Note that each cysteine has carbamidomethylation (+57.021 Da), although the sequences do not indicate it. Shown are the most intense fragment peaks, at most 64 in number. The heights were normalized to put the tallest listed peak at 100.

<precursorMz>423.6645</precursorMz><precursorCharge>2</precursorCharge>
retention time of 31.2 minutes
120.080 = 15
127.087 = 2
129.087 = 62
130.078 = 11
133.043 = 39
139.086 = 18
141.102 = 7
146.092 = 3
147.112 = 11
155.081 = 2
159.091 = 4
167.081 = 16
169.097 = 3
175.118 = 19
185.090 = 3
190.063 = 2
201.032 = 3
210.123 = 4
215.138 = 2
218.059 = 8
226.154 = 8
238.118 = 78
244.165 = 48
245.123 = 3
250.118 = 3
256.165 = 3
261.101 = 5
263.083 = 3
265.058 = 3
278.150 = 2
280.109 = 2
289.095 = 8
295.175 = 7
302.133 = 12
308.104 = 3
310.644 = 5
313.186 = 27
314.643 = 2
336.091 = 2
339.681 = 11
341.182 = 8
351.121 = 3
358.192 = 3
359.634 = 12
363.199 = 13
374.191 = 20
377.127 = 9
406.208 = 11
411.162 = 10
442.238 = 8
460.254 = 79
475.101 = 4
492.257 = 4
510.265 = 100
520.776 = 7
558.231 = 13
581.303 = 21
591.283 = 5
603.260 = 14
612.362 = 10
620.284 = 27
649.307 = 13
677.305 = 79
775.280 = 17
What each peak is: {"y1+ +K": 147.112, "y2+ +P": 244.165, "y3+ +S(+79.97)": 411.162, "y4+ +F": 558.231, "y5++ +C": 359.634, "y6+ +G": 775.280, "b3+ +AGC": 289.095, "y2-H2O+": 226.154, "y3-H3PO4+": 313.186, "y4-H3PO4+": 460.254, "y5-H3PO4+": 620.284, "y5-H3PO4++": 310.644, "y5-NH3++": 351.121, "y6-H3PO4+": 677.305, "a3+": 261.101, "CFS(+79.97) internal": 475.101, "immonium F": 120.080, "immonium C(cam)": 133.043}
Best match: AGCFS(+79.97)PK, probability 99%
Modified residues: phosphorylation on S5
Molecular formula: C33H52N9O13PS
Precursor error: +0.2 ppm
Share of listed intensity explained: 43%
Bond coverage: 6 of 6
Taxon: Homo sapiens

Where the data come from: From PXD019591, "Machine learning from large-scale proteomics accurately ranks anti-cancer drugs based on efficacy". The sample is from Homo sapiens. Experimental condition: material: cancer cell line. Digestion protease: trypsin. The experiment used Q Exactive Plus as its mass spectrometer.